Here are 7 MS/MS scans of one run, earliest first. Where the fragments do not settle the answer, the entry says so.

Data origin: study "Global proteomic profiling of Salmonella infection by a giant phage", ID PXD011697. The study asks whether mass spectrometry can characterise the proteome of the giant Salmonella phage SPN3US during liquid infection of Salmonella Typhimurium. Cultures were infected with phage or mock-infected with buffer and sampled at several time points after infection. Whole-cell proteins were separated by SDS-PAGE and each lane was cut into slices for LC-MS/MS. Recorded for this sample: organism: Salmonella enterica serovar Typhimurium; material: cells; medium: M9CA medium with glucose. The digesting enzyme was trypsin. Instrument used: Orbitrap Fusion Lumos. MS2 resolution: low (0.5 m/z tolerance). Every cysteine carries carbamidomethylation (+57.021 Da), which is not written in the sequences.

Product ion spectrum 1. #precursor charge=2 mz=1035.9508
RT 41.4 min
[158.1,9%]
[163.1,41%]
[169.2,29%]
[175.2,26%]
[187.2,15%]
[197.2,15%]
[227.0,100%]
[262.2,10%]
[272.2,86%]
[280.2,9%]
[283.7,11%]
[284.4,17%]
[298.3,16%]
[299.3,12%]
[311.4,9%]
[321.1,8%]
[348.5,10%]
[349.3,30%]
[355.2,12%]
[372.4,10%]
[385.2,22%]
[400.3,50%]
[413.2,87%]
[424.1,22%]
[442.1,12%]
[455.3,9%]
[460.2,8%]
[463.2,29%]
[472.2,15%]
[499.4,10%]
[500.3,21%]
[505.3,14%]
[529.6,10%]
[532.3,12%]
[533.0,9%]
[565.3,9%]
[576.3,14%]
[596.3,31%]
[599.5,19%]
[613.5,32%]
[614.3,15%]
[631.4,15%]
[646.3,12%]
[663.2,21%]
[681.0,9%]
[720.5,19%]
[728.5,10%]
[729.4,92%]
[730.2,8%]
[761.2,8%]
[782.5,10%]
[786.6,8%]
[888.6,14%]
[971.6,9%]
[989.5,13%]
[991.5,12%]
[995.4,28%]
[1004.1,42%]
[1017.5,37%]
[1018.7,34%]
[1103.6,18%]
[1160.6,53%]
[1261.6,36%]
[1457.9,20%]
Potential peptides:
#1 GM[+15.9949]GESNPVTGNTCDNVKPR plus a sodium ion in place of a proton (+21.982 Da), site not determined (confidence 90%)
Annotation: 158.1 y1-NH3; 175.2 y1; 187.2 b2-H2O; 262.2 b3; 272.2 y2; 385.2 a4; 400.3 y3; 413.2 b4; 472.2 a5; 499.4 y4; 500.3 b5; 596.3 b6-H2O; 613.5 y5; 614.3 b6; 631.4 y11++; 681.0 y12++; 728.5 y6; 729.4 y13++; 782.5 a8; 786.6 y14++; 888.6 y7; 971.6 y8-H2O; 989.5 y8; 1103.6 y9; 1160.6 y10; 1261.6 y11; 1457.9 y13

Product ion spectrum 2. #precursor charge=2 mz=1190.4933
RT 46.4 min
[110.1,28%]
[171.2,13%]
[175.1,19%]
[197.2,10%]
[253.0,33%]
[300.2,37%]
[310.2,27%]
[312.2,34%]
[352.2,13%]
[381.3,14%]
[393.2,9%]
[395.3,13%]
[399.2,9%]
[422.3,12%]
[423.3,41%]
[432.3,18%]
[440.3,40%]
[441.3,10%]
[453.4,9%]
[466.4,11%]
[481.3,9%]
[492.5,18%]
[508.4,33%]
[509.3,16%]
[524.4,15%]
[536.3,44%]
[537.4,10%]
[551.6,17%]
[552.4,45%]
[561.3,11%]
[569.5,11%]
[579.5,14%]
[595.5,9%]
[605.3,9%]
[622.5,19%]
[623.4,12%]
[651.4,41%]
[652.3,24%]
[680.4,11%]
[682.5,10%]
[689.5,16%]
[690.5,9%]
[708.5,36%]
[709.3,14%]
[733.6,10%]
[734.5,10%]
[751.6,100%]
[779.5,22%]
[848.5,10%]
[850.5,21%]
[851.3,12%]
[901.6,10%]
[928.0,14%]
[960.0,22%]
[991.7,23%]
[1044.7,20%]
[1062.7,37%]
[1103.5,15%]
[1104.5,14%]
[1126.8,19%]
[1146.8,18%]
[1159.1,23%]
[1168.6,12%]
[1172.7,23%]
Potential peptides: no peptide assigned

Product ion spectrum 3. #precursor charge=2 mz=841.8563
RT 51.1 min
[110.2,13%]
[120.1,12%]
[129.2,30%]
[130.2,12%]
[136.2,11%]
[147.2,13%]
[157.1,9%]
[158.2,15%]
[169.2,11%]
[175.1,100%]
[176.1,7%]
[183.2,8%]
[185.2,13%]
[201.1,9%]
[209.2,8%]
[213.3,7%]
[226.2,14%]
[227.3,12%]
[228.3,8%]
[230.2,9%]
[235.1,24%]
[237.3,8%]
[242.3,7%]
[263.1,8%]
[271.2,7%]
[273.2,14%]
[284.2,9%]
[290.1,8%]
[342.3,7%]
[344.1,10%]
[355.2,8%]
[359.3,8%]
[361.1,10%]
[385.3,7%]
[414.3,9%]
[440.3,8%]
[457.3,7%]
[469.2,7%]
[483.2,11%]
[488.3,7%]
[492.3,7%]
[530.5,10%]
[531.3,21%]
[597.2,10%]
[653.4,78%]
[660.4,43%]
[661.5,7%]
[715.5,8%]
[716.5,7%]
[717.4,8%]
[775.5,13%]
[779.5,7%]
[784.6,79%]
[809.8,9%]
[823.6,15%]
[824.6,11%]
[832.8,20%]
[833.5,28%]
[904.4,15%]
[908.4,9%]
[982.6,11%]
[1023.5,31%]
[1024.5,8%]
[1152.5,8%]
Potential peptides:
#1 N[+0.9840]FDNMREDEGLADR (confidence 99%)
PTMs: deamidation on N1
Chemical formula: C67H103N21O28S
Theoretical neutral mass: 1681.7002 Da
Mass error: -1.3 ppm
Intensity explained: 57%
Bonds covered: 10 of 13
Annotation: 120.1 imm. F; 157.1 y1-H2O; 158.2 y1-NH3; 175.1 y1; 235.1 a2; 263.1 b2; 273.2 y2-NH3; 290.1 y2; 361.1 b3-NH3; 457.3 y4-NH3; 492.3 b4; 531.3 y5; 653.4 y11++; 660.4 y6; 661.5 y6 13C; 775.5 y7; 779.5 b6; 784.6 y13++; 832.8 precursor-H2O++; 904.4 y8; 908.4 b7; 1023.5 b8; 1024.5 b8 13C; 1152.5 b9

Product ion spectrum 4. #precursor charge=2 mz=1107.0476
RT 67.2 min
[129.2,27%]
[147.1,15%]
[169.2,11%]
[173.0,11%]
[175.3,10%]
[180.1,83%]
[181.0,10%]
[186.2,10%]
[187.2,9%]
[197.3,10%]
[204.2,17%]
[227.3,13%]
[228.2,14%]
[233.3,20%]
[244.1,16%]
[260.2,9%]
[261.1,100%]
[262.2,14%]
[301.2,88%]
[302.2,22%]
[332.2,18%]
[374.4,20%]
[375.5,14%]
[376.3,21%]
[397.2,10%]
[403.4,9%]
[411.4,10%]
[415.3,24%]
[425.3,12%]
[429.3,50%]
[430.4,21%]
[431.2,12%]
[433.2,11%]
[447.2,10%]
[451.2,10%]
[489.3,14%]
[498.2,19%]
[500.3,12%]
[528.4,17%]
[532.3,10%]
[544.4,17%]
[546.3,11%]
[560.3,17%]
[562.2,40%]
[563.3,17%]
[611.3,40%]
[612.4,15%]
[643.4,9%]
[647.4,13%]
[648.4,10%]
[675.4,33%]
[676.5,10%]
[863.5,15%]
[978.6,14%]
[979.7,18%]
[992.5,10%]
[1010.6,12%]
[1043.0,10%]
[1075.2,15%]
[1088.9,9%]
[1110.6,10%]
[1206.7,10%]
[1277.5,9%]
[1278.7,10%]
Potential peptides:
#1 IM[+15.9949]LDGEPYAVESSEFVKPGK isolated at M+1 (confidence 99%)
PTMs: oxidation on M2
Chemical formula: C99H154N22O33S
Theoretical neutral mass: 2211.0769 Da
Intensity explained: 38%
Bonds covered: 11 of 19
Annotation: 129.2 y1-H2O; 147.1 y1; 186.2 y2-H2O; 204.2 y2; 233.3 a2; 261.1 b2; 301.2 y3; 374.4 b3; 429.3 y4; 489.3 b4; 528.4 y5; 546.3 b5; 647.4 a6; 675.4 y6 or b6; 978.6 y9; 1206.7 y11

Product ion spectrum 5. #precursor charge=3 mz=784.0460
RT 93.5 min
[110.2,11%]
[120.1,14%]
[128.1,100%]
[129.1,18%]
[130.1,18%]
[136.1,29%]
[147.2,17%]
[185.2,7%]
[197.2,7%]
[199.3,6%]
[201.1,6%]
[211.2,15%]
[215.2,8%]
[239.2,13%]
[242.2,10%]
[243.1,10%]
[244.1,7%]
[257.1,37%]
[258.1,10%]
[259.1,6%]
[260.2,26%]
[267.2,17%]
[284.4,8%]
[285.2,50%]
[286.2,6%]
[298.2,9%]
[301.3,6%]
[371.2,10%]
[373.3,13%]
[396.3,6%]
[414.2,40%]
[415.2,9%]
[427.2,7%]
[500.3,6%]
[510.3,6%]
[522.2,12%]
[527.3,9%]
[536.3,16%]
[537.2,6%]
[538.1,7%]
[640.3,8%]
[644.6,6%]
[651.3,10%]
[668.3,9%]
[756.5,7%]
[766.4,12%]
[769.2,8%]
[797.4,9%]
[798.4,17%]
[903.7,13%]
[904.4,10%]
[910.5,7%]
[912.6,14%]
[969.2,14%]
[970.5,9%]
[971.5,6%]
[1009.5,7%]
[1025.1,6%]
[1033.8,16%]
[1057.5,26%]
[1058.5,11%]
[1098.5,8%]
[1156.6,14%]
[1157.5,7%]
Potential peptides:
#1 [+42.0106]-LEEIQECHLVSGDFDYLLK (confidence 85%)
#2 something else (confidence 15%)
PTMs: acetylation on the N-terminus
Chemical formula: C105H160N24O35S
Theoretical neutral mass: 2349.1199 Da
Mass error: -1.6 ppm
Intensity explained: 66%
Bonds covered: 12 of 18
Annotation: 110.2 imm. H; 120.1 imm. F; 128.1 a1; 136.1 imm. Y; 147.2 y1; 242.2 y2-H2O; 257.1 a2; 260.2 y2; 267.2 b2-H2O; 285.2 b2; 373.3 y3; 396.3 b3-H2O; 414.2 b3; 415.2 b3 13C; 527.3 b4; 536.3 y4; 537.2 y4 13C; 651.3 y5; 756.5 a6; 766.4 b6-H2O; 798.4 y6; 912.6 y15++; 969.2 y16++; 970.5 y8; 971.5 y8 13C; 1033.8 y17++; 1057.5 y9; 1058.5 y9 13C; 1156.6 y10; 1157.5 y10 13C

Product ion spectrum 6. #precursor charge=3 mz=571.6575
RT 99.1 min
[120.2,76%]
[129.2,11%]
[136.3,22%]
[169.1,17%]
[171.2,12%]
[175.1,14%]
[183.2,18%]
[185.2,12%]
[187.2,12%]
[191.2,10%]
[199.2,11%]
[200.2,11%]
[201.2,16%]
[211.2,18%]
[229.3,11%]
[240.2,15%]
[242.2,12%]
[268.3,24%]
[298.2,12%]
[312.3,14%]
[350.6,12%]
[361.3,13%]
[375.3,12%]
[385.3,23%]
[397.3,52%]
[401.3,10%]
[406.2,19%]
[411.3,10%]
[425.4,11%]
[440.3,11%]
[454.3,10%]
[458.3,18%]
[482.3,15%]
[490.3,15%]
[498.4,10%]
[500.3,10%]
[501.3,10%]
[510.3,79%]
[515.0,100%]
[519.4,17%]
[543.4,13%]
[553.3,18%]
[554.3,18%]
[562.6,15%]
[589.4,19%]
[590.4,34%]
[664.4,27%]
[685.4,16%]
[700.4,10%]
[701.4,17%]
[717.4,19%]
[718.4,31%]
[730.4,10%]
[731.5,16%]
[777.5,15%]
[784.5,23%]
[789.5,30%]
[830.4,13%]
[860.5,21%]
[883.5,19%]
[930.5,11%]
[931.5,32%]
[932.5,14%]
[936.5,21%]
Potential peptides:
#1 [+26.0157]-IQELPGIFAQALSTAK (confidence 90%)
PTMs: an acetaldehyde adduct on the N-terminus
Theoretical neutral mass: 1711.9509 Da
Mass error: -0.1 ppm
Intensity explained: 39%
Bonds covered: 9 of 15
Annotation: 120.2 imm. F; 201.2 y2-NH3; 240.2 a2; 397.3 b3; 406.2 y4; 482.3 a4; 498.4 b9++; 510.3 b4; 519.4 y5; 562.6 b10++; 590.4 y6; 664.4 b6; 700.4 y7-H2O; 701.4 y7-NH3; 718.4 y7; 777.5 b7; 789.5 y8; 936.5 y9

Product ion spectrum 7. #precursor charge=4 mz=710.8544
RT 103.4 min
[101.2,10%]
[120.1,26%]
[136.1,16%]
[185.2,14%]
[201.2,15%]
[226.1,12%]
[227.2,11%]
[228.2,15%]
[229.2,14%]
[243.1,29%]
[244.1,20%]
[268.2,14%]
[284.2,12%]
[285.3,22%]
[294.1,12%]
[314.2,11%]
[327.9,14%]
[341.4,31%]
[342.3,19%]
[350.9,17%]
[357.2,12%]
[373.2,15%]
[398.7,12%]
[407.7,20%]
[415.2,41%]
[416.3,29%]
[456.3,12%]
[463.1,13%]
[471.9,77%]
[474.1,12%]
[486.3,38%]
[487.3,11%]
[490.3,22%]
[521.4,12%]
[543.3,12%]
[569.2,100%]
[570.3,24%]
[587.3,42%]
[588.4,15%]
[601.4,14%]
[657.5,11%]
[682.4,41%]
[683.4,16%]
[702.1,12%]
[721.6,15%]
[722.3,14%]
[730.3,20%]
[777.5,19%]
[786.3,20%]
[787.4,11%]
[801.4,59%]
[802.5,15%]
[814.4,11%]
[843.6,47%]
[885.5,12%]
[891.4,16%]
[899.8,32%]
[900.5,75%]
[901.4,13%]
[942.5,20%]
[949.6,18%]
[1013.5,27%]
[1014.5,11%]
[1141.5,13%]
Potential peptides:
#1 [+43.0058]-LGAMATINQVIDQETAQLVAEEMGHK (confidence 75%)
#2 something else (confidence 25%)
Annotation: 284.2 y2; 285.3 b3; 341.4 y3; 601.4 y5; 657.5 y12++; 722.3 y13++; 730.3 y6; 786.3 y14++; 801.4 y7; 802.5 y7 13C; 843.6 y15++; 899.8 y16++; 900.5 y8; 901.4 y8 13C; 949.6 y17++; 1013.5 y9 or y18++; 1141.5 y10